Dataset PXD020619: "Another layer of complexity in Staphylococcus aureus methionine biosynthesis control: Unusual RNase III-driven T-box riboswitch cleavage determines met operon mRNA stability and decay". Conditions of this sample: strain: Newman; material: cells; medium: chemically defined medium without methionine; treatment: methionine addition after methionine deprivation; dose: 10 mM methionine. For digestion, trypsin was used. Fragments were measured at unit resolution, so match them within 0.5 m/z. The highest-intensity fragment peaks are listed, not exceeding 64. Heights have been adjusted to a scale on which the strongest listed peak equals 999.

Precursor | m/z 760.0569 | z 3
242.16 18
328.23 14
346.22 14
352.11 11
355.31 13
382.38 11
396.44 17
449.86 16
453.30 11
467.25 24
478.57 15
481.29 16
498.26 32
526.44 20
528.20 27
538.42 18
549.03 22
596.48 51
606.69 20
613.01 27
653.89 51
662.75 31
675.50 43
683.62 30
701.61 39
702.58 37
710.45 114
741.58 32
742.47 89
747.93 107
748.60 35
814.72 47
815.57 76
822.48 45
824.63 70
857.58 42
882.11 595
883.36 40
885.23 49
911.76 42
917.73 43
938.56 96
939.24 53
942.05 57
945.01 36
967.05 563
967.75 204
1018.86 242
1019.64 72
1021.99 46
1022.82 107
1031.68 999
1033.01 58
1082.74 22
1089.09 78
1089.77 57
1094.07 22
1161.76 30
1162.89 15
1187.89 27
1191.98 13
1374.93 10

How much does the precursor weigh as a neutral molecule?
2277.149 Da [(m/z − 1.00728) × 3].

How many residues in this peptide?
19 residues long.

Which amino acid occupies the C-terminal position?
Lysine, i.e. K.

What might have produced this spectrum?
TDEGLDEVIDWIER(+10)DTLLK(+8)
Confidence in the match: confident, 99%

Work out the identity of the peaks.
498.26 = b5-H2O, 596.48 = y9(2+), 653.89 = y10(2+), 710.45 = y11(2+), 742.47 = b7-H2O, 815.57 = y13-H2O(2+), 824.63 = y13(2+), 882.11 = y14(2+), 938.56 = y15(2+), 967.05 = y16(2+), 1022.82 = y17-H2O(2+), 1031.68 = y17(2+), 1089.09 = y18(2+)

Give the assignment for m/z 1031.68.
m/z 1031.68 represents y17(2+), namely the last 17 residues (EGLDEVIDWIERDTLLK), charge 2+.